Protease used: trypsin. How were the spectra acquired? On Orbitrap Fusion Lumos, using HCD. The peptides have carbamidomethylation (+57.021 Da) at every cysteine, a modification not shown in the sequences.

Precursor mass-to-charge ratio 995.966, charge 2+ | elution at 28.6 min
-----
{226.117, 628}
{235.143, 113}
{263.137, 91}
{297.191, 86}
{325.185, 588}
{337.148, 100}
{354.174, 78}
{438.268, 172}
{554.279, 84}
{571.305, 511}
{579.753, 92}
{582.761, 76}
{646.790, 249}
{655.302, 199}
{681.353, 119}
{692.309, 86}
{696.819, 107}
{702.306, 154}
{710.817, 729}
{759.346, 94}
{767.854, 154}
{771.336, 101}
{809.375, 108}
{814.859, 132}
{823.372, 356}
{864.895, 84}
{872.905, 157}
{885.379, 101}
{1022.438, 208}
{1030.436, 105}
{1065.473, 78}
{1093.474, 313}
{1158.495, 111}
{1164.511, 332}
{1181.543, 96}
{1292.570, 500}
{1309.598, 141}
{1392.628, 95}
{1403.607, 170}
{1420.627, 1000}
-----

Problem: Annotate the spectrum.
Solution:
571.305: y5
864.895: y16(2+)
263.137: b2 +VY
771.336: b7
885.379: b8 +N
1022.438: b9 +H
1093.474: b10 +A
1164.511: b11 +A
582.761: b11(2+)
1292.570: b12 +Q
646.790: b12(2+)
1420.627: b13 +Q
710.817: b13(2+)
759.346: b14(2+) +P
823.372: b15(2+) +Q
872.905: b16(2+) +V
554.279: y5-17
681.353: y6-18
1403.607: b13-17
702.306: b13-17(2+)
814.859: b15-17(2+)
235.143: a2
1065.473: a10
1392.628: a13
226.117: int. QP
325.185: int. PQV
354.174: int. QQP
438.268: int. PQVL

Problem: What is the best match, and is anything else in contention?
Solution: VYAGNEHNHAAQQPQVLD
Estimated confidence: 99%
Also possible: none close